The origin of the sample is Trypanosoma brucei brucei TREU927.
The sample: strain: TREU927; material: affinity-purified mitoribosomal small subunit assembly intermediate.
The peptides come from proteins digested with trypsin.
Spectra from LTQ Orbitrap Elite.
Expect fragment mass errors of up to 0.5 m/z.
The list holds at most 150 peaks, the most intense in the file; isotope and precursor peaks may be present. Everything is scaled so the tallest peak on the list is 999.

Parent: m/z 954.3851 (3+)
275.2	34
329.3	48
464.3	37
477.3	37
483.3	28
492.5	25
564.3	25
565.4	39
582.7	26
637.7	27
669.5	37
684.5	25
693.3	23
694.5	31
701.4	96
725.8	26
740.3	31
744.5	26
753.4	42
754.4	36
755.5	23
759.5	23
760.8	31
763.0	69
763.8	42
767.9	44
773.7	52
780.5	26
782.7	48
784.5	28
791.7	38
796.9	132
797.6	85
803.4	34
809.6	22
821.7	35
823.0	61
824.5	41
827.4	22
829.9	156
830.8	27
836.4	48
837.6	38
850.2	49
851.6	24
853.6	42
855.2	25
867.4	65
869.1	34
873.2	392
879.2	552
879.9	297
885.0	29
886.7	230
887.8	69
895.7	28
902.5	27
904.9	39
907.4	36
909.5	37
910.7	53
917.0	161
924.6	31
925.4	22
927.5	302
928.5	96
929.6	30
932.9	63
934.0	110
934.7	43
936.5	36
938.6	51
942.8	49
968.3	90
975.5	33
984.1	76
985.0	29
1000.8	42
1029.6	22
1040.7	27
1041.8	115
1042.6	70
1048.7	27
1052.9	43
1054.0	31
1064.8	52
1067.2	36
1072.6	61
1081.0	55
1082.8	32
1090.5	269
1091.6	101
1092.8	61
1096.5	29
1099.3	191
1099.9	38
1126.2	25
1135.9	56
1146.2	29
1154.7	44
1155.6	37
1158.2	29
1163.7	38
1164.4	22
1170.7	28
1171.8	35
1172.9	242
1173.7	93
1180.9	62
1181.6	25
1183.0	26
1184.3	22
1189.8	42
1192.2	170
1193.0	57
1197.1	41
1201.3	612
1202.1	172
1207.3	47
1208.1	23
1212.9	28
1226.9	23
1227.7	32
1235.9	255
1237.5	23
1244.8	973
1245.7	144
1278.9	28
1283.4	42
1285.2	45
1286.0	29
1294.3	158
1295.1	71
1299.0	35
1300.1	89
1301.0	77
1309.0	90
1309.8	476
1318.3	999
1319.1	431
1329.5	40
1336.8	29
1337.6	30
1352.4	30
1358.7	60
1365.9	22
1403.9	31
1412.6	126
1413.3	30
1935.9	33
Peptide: LLFSGFDDDDMAC(+57.02)FVYPEHSSDAGK with a calcium ion in place of two protons (+37.947 Da); the site is not settled (90%)
Source protein: Translation elongation factor KOW-like domain-containing protein (Tb03.30P12.340, Q57ZD8)
Location: 102-126
Taxon: Trypanosoma brucei
Fragment annotation:
mz,ion
1318.3,y23++
1244.8,y22++
1201.3,y21++
879.2,y23+++
873.2,y23-H2O+++
927.5,y9+
1090.5,y10+
1172.9,y20++
886.7,b15++
1099.3,y19++
917.0,y24+++
1294.3,b11+ or b22++
829.9,y22+++
1041.8,y18++
1091.6,y10+ M+1
701.4,y7+
928.5,y9+ M+1
968.3,b16++
1309.0,y23-H2O++
477.3,y5+
907.4,y16++
275.2,y3+
784.5,y14++
564.3,y6+